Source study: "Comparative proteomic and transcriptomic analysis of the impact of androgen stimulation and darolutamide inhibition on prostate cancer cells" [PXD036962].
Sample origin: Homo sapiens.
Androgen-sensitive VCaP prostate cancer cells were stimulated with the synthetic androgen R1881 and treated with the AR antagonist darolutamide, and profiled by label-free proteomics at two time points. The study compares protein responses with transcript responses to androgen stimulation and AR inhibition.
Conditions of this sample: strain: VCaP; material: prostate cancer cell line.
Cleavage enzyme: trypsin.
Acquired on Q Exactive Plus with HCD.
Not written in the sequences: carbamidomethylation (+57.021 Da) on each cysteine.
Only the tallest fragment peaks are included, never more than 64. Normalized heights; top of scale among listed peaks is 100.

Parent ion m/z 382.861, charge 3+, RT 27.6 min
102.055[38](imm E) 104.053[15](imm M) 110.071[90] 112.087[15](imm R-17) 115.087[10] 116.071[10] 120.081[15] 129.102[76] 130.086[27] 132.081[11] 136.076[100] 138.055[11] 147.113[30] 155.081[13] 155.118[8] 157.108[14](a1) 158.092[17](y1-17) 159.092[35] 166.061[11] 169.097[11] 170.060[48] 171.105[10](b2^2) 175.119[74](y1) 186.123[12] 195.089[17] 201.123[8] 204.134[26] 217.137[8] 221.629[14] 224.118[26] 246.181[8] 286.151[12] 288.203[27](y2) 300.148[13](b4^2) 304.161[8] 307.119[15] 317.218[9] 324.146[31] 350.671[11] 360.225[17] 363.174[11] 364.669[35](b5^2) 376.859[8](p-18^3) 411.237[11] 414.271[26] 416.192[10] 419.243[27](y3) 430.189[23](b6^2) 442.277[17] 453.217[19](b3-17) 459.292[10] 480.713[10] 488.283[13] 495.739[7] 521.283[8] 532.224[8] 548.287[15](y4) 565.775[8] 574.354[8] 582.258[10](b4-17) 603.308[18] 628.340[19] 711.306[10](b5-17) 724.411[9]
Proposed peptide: [Formyl]-RREEEMIR
Confidence in the match: 70%
Also possible: anything else (30%)
Neutral mass: 1145.561 Da